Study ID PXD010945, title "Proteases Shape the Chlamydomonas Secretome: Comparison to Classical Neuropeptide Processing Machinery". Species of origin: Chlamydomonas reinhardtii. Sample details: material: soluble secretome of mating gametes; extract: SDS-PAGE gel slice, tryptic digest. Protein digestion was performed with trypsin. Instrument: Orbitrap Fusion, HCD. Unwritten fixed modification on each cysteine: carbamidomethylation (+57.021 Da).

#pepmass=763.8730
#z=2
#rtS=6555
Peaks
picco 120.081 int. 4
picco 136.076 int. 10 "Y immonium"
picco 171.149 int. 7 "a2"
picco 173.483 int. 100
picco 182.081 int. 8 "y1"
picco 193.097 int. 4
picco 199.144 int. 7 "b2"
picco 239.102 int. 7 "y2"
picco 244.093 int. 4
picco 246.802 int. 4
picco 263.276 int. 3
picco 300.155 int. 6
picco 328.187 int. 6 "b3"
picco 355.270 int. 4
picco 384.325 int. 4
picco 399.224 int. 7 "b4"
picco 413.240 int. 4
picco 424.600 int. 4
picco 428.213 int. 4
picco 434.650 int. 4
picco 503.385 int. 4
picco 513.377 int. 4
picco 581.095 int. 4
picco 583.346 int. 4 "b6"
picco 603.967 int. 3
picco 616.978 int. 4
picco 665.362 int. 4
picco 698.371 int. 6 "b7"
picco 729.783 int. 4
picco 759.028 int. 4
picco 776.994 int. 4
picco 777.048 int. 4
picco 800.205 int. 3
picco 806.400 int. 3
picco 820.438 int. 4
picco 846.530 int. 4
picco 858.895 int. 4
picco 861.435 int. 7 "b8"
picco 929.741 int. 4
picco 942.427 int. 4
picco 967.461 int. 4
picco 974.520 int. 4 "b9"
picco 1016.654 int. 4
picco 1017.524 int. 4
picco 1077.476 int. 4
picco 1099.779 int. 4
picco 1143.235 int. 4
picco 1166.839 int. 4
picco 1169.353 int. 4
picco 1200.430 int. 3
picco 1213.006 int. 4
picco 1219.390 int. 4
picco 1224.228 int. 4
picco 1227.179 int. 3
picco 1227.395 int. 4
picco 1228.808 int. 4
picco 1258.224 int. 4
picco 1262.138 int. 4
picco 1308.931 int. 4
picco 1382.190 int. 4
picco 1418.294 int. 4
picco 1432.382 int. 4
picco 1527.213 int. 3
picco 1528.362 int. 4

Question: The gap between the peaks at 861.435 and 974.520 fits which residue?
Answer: The spacing of 113.085 matches leucine or isoleucine (L/I), whose residue mass is 113.084.

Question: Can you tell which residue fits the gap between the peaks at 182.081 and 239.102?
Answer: The gap comes to 57.021. The residue that fits is glycine (G), residue mass 57.021.

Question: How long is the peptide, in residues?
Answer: A total of 14 residues.

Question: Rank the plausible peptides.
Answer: VVEALADYLADQGY
Confidence in the match: secure, 99%